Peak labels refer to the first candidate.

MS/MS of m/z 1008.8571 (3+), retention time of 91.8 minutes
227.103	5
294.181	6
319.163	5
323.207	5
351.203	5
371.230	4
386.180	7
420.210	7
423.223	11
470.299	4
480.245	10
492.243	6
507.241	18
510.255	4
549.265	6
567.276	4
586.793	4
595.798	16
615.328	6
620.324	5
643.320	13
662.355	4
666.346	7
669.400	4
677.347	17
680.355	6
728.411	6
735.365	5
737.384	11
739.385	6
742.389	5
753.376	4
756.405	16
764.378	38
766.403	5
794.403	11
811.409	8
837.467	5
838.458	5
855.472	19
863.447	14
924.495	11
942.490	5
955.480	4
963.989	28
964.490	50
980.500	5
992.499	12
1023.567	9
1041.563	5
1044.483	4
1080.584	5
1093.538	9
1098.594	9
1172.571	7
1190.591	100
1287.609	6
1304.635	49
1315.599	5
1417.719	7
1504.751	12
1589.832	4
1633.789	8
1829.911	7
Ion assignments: {"y3 +GDK": 319.16, "y4 +T": 420.21, "y5 +S": 507.24, "y6 +L": 620.32, "y7 +G": 677.35, "y8 +S": 764.38, "y9 +V": 863.45, "y10 +T": 964.49, "y11 +E": 1093.54, "y12 +P": 1190.59, "y12(2+)": 595.80, "y13 +N": 1304.64, "y14 +I": 1417.72, "y15 +S": 1504.75, "y16 +E": 1633.79, "y18 +PV": 1829.91, "y19(2+) +P": 963.99, "y20(2+) +G": 992.50, "b3 +WAQ": 386.18, "b6 +SGL": 643.32, "b7 +I": 756.41, "b8 +V": 855.47, "b10 +SV": 1041.56, "b11 +G": 1098.59, "y9-18(2+)": 423.22, "y12-18": 1172.57, "y12-18(2+)": 586.79, "y13-17": 1287.61, "y19-17(2+)": 955.48, "b7-17": 739.39, "b8-18": 837.47, "b9-18": 924.50, "b10-18": 1023.57, "b11-18": 1080.58, "b16-18": 1589.83, "a6": 615.33, "a7": 728.41, "internal PE": 227.10, "internal PPV": 294.18, "internal VGPP": 351.20, "internal SGLI": 371.23, "internal PPVES": 510.26}
Suggested sequence: WAQSGLIVSVGPPVESINPETVSGLSTGDK
Probability: 99%
Formula: C133H214N34O46
Theoretical neutral mass: 3023.5451 Da
Mass error: +1.4 ppm
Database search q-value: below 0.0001
Protein match: HECT domain E3 ubiquitin protein ligase 4 (Hectd4, E9Q2E4)
Taxon: Mus musculus
Measured neutral mass: 3023.549 Da

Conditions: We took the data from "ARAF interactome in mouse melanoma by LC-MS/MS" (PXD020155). The biological material was derived from Mus musculus. Experimental condition: strain: NRAS-mutated mouse melanoma cells; material: cultured melanoma cells; medium: HAM F-12 with 10% fetal bovine serum; extract: anti-ARAF immunoprecipitation, on-bead tryptic digest. The peptides result from digestion with trypsin. Acquisition details: instrument Q Exactive HF-X, fragmentation HCD.